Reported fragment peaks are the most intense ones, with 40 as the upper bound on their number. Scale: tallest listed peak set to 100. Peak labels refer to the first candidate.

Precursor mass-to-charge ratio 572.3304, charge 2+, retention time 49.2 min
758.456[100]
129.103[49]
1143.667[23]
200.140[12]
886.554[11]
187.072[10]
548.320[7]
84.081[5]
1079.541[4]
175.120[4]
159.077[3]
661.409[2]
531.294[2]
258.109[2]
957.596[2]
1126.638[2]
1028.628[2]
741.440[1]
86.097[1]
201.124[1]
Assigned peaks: {"175.12": "y_1 +R", "548.32": "y_4 +PIY", "661.41": "y_5 +L", "758.46": "y_6 +P", "886.55": "y_7 +K", "957.60": "y_8 +A", "1028.63": "y_9 +A", "187.07": "b_2 +DA", "258.11": "b_3 +A", "531.29": "y_4-NH3", "741.44": "y_6-NH3", "159.08": "a_2", "200.14": "internal AK", "84.08": "K-NH3 immonium", "86.10": "L/I immonium"}
Putative peptide: DAAKPLPIYR (99%)
PTMs: none; Formula: C53H86N14O14; Calculated monoisotopic mass: 1142.6448 Da; Intensity explained: 68%; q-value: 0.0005; Protein match: Enhancer of polycomb homolog 2 (EPC2, Q52LR7); Location: 12-21; Protein's organism: Homo sapiens

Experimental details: Origin (species): Homo sapiens. Sample details: extract: MHC class I immunoprecipitated peptides. Digestion enzyme: none used. Acquisition instrument: orbitrap.